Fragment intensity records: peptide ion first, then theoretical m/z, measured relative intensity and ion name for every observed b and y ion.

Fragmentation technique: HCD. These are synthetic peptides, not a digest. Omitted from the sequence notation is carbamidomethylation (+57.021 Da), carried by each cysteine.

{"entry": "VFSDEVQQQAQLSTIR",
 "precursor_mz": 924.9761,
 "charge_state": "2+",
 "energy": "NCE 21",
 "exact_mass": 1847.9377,
 "moz": [175.119,247.144,288.203,334.176,389.251,449.203,476.283,522.793,578.246,586.823,589.367,636.357,677.314,700.878,717.425,758.392,788.462,801.908,805.373,875.442,933.431,1044.580,1061.490,1132.527,1172.638,1260.585,1271.707,1373.670,1400.749,1460.702,1515.776,1561.749,1602.808,1674.833],
 "height": [38,14,16,7,49,11,100,1,34,4,54,2,44,2,44,5,55,26,26,5,22,47,17,14,56,12,16,20,5,6,2,1,6,3],
 "label": ["y1","b2","y2","b3","y3","b4","y4","y9++","b5","y10++","y5","y11++","b6","y12++","y6","y13++","y7","y14++","b7","y15++","b8","y9","b9","b10","y10","b11","y11","b12","y12","b13","y13","b14","y14","b15"]}

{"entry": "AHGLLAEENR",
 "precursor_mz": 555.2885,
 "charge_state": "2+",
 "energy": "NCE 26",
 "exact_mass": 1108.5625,
 "moz": [175.119,209.103,266.125,289.162,379.209,418.204,451.241,492.293,519.770,547.247,563.330,618.284,692.373,731.368,821.415,844.452,901.474,935.458],
 "height": [2,100,21,10,21,5,1,18,54,11,7,29,3,31,4,10,97,1],
 "label": ["y1","b2","b3","y2","b4","y3","y8++","b5","y9++","y4","b6","y5","b7","y6","b8","y7","y8","b9"]}

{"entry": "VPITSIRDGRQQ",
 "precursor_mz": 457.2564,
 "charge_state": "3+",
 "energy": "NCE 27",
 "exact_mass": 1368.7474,
 "moz": [147.076,197.128,275.135,310.213,411.260,436.738,441.756,480.254,488.258,530.778,587.320,603.284,635.847],
 "height": [1,6,1,1,1,1,1,6,6,74,72,1,100],
 "label": ["y1","b2","y2","b3","b4","y7++","b8++","y8++","y4","y9++","y10++","y5","y11++"]}

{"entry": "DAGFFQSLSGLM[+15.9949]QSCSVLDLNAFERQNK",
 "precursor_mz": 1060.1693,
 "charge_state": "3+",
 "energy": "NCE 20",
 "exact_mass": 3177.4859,
 "moz": [244.093,391.161,503.757,538.230,560.299,617.812,666.288,674.354,674.358,753.320,866.404,890.936,953.436,954.965,1028.483,1085.025,1113.536,1123.542,1157.052,1213.594,1234.617,1257.110,1321.139,1394.673],
 "height": [39,51,8,32,12,10,32,14,14,24,33,16,36,10,53,9,62,12,100,29,12,55,26,14],
 "label": ["b3","b4","y8++","b5","y9++","y10++","b6","y11++","y5","b7","b8","y15++","b9","y16++","y17++","y18++","y19++","b11","y20++","y21++","y10","y22++","y23++","y24++"]}

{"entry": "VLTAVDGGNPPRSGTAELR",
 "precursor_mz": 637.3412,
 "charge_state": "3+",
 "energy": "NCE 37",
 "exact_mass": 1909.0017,
 "moz": [175.119,213.160,288.203,314.207,542.299,627.831,656.342,713.383,713.855,733.384,763.390,798.908,827.426,849.432,905.974],
 "height": [32,31,58,8,20,5,100,9,73,4,59,38,10,66,5],
 "label": ["y1","b2","y2","b3","y10++","y12++","y13++","b8","y14++","y7","y15++","y16++","b9","y17++","y18++"]}

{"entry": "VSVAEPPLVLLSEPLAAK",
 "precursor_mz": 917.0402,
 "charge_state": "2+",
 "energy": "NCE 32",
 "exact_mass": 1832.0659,
 "moz": [147.113,187.108,218.150,289.187,357.213,402.271,499.324,583.309,625.890,628.366,715.398,793.445,828.483,892.514,941.567,1040.635,1153.719,1250.772],
 "height": [6,11,8,11,4,4,72,35,4,12,32,4,21,7,26,10,8,100],
 "label": ["y1","b2","y2","y3","b4","y4","y5","b6","y12++","y6","y7","b8","y8","b9","y9","y10","y11","y12"]}

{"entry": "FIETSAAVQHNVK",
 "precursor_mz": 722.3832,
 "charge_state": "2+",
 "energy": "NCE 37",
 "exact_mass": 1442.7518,
 "moz": [147.113,246.181,261.160,360.224,390.202,398.227,433.746,477.262,491.250,497.283,527.786,592.307,625.342,649.330,724.410,795.447,866.484,953.516,1054.564,1183.607],
 "height": [17,9,100,35,20,4,5,6,4,90,5,4,48,19,42,49,41,54,54,56],
 "label": ["y1","y2","b2","y3","b3","y7++","y8++","y9++","b4","y4","y10++","y11++","y5","b12++","y6","y7","y8","y9","y10","y11"]}

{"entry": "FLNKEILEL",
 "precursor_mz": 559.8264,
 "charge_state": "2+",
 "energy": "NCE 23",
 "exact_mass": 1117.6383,
 "moz": [132.102,261.145,261.160,373.216,374.229,375.203,429.750,429.758,487.313,494.279,503.298,616.355,632.340,744.450,745.424,858.493,858.508,971.577,987.551],
 "height": [24,12,13,3,8,3,9,9,1,45,3,1,6,3,32,100,100,4,43],
 "label": ["y1","y2","b2","b6++","y3","b3","y7++","b7++","y4","b8++","b4","y5","b5","y6","b6","y7","b7","y8","b8"]}